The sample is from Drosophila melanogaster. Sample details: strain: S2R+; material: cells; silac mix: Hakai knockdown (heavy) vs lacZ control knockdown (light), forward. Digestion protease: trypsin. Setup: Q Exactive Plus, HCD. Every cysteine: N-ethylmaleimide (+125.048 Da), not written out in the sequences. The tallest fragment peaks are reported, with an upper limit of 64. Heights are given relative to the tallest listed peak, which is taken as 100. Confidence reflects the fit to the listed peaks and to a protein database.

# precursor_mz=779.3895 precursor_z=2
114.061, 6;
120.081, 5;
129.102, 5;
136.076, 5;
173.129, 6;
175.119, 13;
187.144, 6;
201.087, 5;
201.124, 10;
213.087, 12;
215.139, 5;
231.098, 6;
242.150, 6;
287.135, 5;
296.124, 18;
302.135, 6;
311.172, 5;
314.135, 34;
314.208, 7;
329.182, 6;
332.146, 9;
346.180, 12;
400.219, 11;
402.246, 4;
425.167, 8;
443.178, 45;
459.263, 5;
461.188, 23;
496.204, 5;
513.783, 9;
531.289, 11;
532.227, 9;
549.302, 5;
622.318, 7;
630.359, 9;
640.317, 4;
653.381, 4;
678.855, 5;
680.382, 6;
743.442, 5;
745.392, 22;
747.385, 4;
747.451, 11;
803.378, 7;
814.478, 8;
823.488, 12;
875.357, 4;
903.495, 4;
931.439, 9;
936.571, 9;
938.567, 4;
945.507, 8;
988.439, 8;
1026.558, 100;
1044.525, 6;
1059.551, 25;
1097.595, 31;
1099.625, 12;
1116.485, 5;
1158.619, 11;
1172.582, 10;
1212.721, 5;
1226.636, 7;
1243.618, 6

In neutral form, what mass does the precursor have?
1556.764 Da. Working: subtract the proton mass 1.00728 from the m/z, then multiply by 2.

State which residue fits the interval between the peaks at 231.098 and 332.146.
Difference 101.048, in line with threonine (T) (residue mass 101.048).

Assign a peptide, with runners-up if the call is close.
[Acetyl]-STTEAPDALVEQVR
ID confidence: probable
Competing matches: none

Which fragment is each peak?
175.119 y1; 201.087 EA internal; 213.087 b2-H2O; 231.098 b2; 302.135 TEA internal; 314.135 b3-H2O; 332.146 b3; 402.246 y3; 443.178 b4-H2O; 461.188 b4; 513.783 y9(2+); 531.289 y4; 532.227 b5; 549.302 y10(2+); 630.359 y5; 743.442 y6; 814.478 y7; 1026.558 y9; 1097.595 y10; 1226.636 y11
Probable co-eluting peptide: SILAGALQYAQEHR (2+), giving 201.124 b2; 314.208 b3; 640.317 y5; 803.378 y6; 931.439 y7; 1044.525 y8; 1172.582 y10; 1243.618 y11